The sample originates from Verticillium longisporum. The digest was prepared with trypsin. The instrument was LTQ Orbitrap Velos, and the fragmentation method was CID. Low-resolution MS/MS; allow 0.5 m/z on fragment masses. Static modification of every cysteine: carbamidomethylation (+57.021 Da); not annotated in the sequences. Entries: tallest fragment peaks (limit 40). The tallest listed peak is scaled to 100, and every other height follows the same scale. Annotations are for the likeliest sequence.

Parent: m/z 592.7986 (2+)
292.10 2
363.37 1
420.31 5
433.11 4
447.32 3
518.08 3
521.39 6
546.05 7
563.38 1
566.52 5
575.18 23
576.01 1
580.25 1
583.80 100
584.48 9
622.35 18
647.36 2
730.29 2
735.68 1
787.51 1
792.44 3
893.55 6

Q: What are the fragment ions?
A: 363.37 [y3 +TSR], 420.31 [y4 +G], 521.39 [y5 +T], 622.35 [y6 +T], 792.44 [y8 +GL], 893.55 [y9 +T], 447.32 [y9++], 563.38 [b5], 433.11 [b4-NH3], 647.36 [b6-NH3], 583.80 [precursor-H2O++]

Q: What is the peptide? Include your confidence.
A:
1) QYTGLTTGTSR [confident, 99%]

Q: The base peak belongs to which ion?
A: Peak m/z 583.80 -> precursor-H2O++: the whole peptide after loss of water.